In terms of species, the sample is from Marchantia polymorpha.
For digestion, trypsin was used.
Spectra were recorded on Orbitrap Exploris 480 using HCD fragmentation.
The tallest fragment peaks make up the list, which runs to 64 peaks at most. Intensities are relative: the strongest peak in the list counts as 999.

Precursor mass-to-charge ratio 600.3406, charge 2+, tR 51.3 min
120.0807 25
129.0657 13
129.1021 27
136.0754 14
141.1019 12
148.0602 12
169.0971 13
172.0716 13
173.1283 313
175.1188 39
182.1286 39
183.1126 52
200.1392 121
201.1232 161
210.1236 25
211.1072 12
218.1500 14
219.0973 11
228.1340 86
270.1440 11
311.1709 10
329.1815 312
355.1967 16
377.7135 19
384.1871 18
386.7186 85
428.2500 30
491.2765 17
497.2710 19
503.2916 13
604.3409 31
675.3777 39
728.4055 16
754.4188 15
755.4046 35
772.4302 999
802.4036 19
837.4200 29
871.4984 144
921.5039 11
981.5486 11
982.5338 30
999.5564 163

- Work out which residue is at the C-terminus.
  R, that is, arginine.

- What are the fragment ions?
  141.10: internal PA-CO | 169.10: internal PA | 173.13: a2 | 175.12: y1 | 183.11: b2-H2O | 200.14: internal VQ-CO | 201.12: b2 | 228.13: internal VQ | 270.14: internal PAT | 311.17: b3-H2O | 329.18: b3 | 377.71: y7-H2O 2+ | 384.19: internal PATN | 386.72: y7 2+ | 428.25: b4 | 491.28: y9-H2O 2+ | 497.27: internal PATNI | 503.29: y4 | 604.34: y5 | 675.38: y6 | 754.42: y7-H2O | 755.40: y7-NH3 | 772.43: y7 | 871.50: y8 | 981.55: y9-H2O | 982.53: y9-NH3 | 999.56: y9

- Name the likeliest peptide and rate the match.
  1. TVQVPATNITR	very high, 99%